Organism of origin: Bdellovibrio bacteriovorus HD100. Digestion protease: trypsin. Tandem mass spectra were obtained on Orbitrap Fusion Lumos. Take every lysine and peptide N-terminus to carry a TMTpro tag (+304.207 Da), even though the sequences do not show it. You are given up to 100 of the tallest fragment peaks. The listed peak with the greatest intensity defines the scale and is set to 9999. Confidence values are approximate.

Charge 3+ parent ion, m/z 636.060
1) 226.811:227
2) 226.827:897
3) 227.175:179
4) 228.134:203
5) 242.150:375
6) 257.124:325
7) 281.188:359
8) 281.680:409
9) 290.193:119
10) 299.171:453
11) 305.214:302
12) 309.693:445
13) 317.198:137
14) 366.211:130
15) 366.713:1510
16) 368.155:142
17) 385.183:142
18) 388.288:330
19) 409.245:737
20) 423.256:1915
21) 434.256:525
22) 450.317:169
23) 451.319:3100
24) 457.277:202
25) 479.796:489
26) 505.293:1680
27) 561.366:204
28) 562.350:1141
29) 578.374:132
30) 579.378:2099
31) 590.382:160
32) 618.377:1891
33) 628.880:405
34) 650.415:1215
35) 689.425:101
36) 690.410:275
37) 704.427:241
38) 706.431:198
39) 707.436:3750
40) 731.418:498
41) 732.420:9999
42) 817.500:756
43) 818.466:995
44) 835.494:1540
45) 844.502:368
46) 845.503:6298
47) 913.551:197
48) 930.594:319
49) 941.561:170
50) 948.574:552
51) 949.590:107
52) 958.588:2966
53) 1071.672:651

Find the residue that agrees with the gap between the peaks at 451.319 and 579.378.
That is a gap of 128.059, so it matches glutamine (Q) (residue mass 128.059).

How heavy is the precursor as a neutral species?
Subtract 1.00728 from the m/z and multiply the result by 3: 1905.158 Da.

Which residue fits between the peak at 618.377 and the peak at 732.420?
The separation is 114.043, consistent with asparagine (N) at residue mass 114.043.

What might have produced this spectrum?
{"EALNLLIQGAQK": 0.99}

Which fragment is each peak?
732.420: b4 | 845.503: b5 | 707.436: y4 | 451.319: y1 | 958.588: b6 | 579.378: y2 | 618.377: b3 | 505.293: b2 | 835.494: y5 | 650.415: y3 | 562.350: y2-17 | 818.466: y5-17 | 1071.672: b7 | 948.574: y6 | 434.256: b1 | 299.171: internal-ALN | 281.680: y2-17^2 | 242.150: internal-IQ | 257.124: internal-QGA | 930.594: a6 | 305.214: tag ion | 690.410: y4-17 | 704.427: a4 | 561.366: y2-18 | 228.134: internal-LN | 227.175: internal-LL | 941.561: b6-17 | 590.382: a3 | 385.183: internal-QGAQ | 317.198: y3-17^2 | 290.193: y2^2 | 689.425: y4-18